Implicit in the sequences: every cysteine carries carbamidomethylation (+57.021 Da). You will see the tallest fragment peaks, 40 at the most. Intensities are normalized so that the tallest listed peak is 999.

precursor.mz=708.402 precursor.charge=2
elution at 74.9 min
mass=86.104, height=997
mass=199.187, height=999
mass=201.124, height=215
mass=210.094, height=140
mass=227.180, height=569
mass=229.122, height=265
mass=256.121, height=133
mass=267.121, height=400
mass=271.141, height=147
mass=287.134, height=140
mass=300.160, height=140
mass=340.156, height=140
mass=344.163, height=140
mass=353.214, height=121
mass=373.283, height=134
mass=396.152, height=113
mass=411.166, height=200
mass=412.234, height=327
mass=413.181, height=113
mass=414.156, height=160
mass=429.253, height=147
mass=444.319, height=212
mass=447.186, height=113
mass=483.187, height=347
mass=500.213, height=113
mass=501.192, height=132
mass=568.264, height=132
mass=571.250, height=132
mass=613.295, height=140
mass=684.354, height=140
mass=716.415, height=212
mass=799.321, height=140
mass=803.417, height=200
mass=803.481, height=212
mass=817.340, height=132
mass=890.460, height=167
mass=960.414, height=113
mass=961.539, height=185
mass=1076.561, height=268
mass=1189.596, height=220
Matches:
1) LLIDASSGTNALIK [99%]
Chemical formula: C62H110N16O21
Calculated monoisotopic mass: 1414.8031 Da
Share of listed intensity explained: 40%
Bonds covered: 8 of 13
Order taken from the database: G8-N10, L12-K14
Fragment matches:
| m/z | ion |
|---|---|
| 199.187 | a_2 |
| 227.180 | b_2 |
| 287.134 | int. TNA |
| 300.160 | int. IDA |
| 344.163 | int. GTNA |
| 373.283 | y_3 |
| 444.319 | y_4 |
| 716.415 | y_7 |
| 803.481 | y_8 |
| 890.460 | y_9 |
| 961.539 | y_10 |
| 1076.561 | y_11 |
| 1189.596 | y_12 |

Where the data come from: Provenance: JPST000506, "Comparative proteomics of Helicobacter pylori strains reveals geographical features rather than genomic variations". Cleavage enzyme: trypsin.